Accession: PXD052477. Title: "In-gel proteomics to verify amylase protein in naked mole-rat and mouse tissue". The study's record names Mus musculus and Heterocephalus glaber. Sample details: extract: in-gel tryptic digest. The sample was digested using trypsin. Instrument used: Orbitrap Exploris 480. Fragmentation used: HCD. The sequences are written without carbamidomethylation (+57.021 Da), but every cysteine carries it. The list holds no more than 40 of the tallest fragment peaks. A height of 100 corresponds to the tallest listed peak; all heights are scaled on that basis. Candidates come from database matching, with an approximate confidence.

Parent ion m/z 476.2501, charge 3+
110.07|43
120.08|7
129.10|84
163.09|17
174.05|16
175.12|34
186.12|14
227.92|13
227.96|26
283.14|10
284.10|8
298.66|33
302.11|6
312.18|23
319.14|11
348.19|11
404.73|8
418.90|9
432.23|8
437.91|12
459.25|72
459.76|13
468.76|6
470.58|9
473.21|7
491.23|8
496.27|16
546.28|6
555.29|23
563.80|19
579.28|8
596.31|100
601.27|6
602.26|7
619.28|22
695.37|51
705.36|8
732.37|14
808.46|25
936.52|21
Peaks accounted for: 110.07 = imm(H) | 120.08 = imm(F) | 175.12 = y1 | 186.12 = internal-GK | 283.14 = b3-H2O | 298.66 = y4++ | 312.18 = y2 | 319.14 = internal-W[Trp->Kynurenin]Q | 348.19 = y5++ | 404.73 = y6++ | 418.90 = y9+++ | 437.91 = y10+++ | 459.25 = y3 | 468.76 = y7++ | 473.21 = b4-H2O | 491.23 = b4 | 555.29 = y8-NH3++ | 563.80 = y8++ | 579.28 = y4-NH3 | 596.31 = y4 | 601.27 = b5-H2O | 602.26 = b5-NH3 | 619.28 = b5 | 695.37 = y5 | 732.37 = b6 | 808.46 = y6 | 936.52 = y7
Sequences that fit:
#1 DGKW[Trp->Kynurenin]QIVHFHR - 0.90
Modified residues: oxidation to kynurenine on W4
Chemical formula: C65H95N21O16
Calculated monoisotopic mass: 1425.7266 Da
Intensity explained: 72%
Backbone bonds with an ion: 10 of 10
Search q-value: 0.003